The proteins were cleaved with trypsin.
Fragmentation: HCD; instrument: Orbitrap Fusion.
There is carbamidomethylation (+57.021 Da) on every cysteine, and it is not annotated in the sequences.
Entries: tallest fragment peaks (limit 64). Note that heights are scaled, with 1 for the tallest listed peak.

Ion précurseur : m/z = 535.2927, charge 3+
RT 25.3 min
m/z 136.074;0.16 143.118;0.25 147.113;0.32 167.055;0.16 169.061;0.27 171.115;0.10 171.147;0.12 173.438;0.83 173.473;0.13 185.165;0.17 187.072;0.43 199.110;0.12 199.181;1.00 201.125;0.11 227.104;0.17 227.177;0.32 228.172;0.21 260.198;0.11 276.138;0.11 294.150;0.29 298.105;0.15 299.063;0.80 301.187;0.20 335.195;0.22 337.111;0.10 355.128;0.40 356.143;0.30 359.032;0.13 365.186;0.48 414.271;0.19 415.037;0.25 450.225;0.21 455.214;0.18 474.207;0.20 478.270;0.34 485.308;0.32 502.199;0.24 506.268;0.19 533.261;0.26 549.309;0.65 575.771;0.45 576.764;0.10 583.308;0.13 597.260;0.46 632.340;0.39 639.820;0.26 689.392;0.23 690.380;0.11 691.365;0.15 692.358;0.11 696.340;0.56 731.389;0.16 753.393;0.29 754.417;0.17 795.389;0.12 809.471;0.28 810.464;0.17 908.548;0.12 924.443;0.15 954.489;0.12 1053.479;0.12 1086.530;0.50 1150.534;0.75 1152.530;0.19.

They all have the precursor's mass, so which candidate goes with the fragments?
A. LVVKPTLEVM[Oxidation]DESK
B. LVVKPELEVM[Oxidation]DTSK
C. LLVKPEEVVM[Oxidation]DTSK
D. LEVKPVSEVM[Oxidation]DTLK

C (LLVKPEEVVM[Oxidation]DTSK). Counting the matched b and y ions gives 1 for A, 5 for B, 13 for C and 2 for D.

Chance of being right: 99%
Fragment annotation:
a2	199.18
y10	1150.53
y10-CH4SO	1086.53
y5	597.26
y10^2	575.77
y1	147.11
b2	227.18
b7	809.47
y11^2	639.82
y5-CH4SO	533.26
y3	335.20
y4	450.23
int PEEV	455.21
y8	924.44
b8	908.55
y7	795.39
y9	1053.48